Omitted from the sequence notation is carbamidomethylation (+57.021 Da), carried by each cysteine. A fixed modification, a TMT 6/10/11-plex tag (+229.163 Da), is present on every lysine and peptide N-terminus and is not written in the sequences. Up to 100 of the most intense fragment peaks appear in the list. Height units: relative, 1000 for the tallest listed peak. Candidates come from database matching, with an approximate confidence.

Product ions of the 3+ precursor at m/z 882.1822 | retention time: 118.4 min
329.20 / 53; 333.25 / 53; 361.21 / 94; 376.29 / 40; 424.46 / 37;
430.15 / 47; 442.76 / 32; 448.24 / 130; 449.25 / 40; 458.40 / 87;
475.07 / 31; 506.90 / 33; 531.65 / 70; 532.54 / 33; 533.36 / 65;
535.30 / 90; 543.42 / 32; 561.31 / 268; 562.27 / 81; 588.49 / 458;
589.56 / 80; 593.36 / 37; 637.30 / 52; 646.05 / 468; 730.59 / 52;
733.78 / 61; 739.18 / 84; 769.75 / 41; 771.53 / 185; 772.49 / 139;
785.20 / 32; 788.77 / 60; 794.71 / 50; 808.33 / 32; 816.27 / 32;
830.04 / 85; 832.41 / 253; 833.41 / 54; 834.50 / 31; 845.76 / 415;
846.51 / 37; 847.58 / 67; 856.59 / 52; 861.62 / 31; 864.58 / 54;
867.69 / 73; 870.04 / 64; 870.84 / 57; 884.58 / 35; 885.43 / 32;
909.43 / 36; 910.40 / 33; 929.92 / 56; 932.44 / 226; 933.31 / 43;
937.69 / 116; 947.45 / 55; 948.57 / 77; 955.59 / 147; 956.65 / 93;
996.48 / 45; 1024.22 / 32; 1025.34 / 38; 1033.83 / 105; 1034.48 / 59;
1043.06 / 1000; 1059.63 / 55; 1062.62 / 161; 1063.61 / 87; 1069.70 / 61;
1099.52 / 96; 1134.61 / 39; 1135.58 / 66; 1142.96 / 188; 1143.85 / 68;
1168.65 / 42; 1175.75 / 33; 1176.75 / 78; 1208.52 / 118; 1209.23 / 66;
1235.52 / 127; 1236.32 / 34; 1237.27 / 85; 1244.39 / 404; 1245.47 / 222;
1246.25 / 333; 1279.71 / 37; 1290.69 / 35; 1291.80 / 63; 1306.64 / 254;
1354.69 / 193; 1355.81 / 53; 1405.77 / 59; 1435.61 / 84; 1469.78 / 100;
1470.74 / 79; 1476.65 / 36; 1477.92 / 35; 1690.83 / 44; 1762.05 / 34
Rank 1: MSLPLLAGGVADDINTNKK (confidence 0.99)
Modifications: only the fixed ones
Elemental formula: C108[13C]12H205N26[15N]3O34S
Calculated mass: 2643.5238 Da
Matched intensity: 52%
Cleavages seen: 15 of 18
Source protein: Disks large-associated protein 5 (DLGAP5, Q15398)
Taxon: Homo sapiens
Stretches of unproven order: P4-L5, N17-K18
What each peak is:
376.29 → y1
847.58 → y3
948.57 → y4
1062.62 → y5
1175.75 → y6
588.49 → y6^2
1290.69 → y7
646.05 → y7^2
1405.77 → y8
739.18 → y9^2
845.76 → y12^2
937.69 → y14^2
1043.06 → y16^2
1099.52 → y17^2
1142.96 → y18^2
361.21 → b1
448.24 → b2
561.31 → b3
771.53 → b5
884.58 → b6
955.59 → b7
1069.70 → b9
535.30 → b9^2
1168.65 → b10
1354.69 → b12
1469.78 → b13
1033.83 → y16-H2O^2
333.25 → a1
533.36 → a3
856.59 → a6
449.25 → b2+i
562.27 → b3+i
1063.61 → y5+i
1355.81 → b12+i
1470.74 → b13+i

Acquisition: Material from Homo sapiens was analysed. Recorded for this sample: fraction: 5. The enzyme used for digestion was trypsin. Spectra from Orbitrap Fusion Lumos, fragmentation method CID. Expect fragment mass errors of up to 0.5 m/z.